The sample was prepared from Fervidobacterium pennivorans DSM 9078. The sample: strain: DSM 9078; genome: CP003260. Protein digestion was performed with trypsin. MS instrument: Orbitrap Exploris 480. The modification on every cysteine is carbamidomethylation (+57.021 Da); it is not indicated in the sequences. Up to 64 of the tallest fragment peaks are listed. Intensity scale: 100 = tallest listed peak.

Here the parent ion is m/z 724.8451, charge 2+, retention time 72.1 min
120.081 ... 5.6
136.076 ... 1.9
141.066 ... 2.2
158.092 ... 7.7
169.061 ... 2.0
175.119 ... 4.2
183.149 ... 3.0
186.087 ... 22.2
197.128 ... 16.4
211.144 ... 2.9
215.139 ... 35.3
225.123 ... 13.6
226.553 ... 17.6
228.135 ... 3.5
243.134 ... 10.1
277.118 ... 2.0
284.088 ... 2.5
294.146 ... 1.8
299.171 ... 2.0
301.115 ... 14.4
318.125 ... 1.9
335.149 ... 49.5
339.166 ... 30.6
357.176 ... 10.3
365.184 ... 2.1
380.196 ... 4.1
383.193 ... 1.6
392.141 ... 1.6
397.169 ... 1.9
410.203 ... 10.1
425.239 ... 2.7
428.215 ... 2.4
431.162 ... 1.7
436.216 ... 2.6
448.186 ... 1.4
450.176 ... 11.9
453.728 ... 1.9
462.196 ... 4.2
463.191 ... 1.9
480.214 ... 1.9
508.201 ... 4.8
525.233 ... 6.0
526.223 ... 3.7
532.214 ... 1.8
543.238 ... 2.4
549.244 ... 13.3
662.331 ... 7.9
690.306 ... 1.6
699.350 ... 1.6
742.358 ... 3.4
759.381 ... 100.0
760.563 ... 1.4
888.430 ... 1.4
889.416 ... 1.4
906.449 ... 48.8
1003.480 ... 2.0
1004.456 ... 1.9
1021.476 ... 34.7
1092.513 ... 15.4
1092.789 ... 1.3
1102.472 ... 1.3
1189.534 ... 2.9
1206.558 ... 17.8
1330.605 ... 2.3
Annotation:
175.119  y1 +R
335.149  y2 +C
450.176  y3 +D
549.244  y4 +V
662.331  y5 +I
759.381  y6 +P
380.196  y6^2
906.449  y7 +F
453.728  y7^2
1021.476  y8 +D
1092.513  y9 +A
1206.558  y10 +N
243.134  b2 +EL
357.176  b3 +N
428.215  b4 +A
543.238  b5 +D
690.306  b6 +F
158.092  y1-NH3
318.125  y2-NH3
532.214  y4-NH3
742.358  y6-NH3
888.430  y7-H2O
889.416  y7-NH3
1004.456  y8-NH3
1189.534  y10-NH3
225.123  b2-H2O
339.166  b3-H2O
410.203  b4-H2O
525.233  b5-H2O
215.139  a2
183.149  int. PI-CO
186.087  int. NA
211.144  int. PI
228.135  int. LN
299.171  int. LNA
301.115  int. NAD
425.239  int. PIVD
448.186  int. NADF
120.081  imm(F)
Leading candidate: ELNADFPIVDCR [99%]
Modifications: only the fixed ones
Theoretical neutral mass: 1447.6766 Da
Mass error: -0.6 ppm
Share of listed intensity explained: 86%
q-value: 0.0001
Protein: Phosphotransacetylase (Ferpe_2063, H9UF16)
Residues: 58-69
Protein's organism: Fervidobacterium pennivorans
Residues whose order the peaks leave open: E1-L2